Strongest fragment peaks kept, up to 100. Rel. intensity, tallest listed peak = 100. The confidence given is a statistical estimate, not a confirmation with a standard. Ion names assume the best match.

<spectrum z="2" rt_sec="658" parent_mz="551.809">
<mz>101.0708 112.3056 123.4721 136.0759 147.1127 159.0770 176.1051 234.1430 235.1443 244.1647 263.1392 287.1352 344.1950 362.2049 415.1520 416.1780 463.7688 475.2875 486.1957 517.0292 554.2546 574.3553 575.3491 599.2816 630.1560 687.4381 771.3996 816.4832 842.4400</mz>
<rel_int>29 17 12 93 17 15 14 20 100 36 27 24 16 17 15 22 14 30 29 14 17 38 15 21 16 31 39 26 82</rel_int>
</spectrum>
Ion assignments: y(1) +K 147.1127, y(2) +S 234.1430, y(3) +Q 362.2049, y(4) +I 475.2875, y(5) +V 574.3553, y(6) +I 687.4381, y(7) +E 816.4832, b(2) +TG 159.0770, b(3) +Q 287.1352, b(4) +E 416.1780, y(3)-H2O 344.1950, y(8)-H2O(2+) 463.7688, immonium Q 101.0708
Candidate sequences: {"TGQEIVIQSK": "99%"}
Modified residues: none; Monoisotopic mass: 1101.6030 Da; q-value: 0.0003; Protein: ABC transporter permease (CPZ25_008140, A0A4P9C786); Taxon: Eubacterium maltosivorans; Observed mass: 1101.603 Da; Residues the ladder does not order: T1-G2

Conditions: Species sampled: Eubacterium maltosivorans. Eubacterium maltosivorans, a human gut bacterium, was grown on different quaternary amines (carnitine, choline, betaine) and a further condition to identify proteins such as trimethylamine methyltransferases and bacterial microcompartment proteins involved in their degradation. Each condition was done in two biological replicates and analysed by shotgun proteomics. Cell pellets were sonicated, reduced (DTT), denatured (urea), alkylated (acrylamide), cleaned up by PAC on speedbeads, trypsin-digested overnight; peptides analysed by nanoLC-MS/MS on an Orbitrap Exploris 480. Sample conditions: material: cells; medium: basal medium with 2.5 g/L peptone and 2.5 g/L yeast extract; treatment: carnitine; dose: 20 mM; time: late exponential phase. The digest was prepared with trypsin. Data were collected with HCD fragmentation on Orbitrap Exploris 480.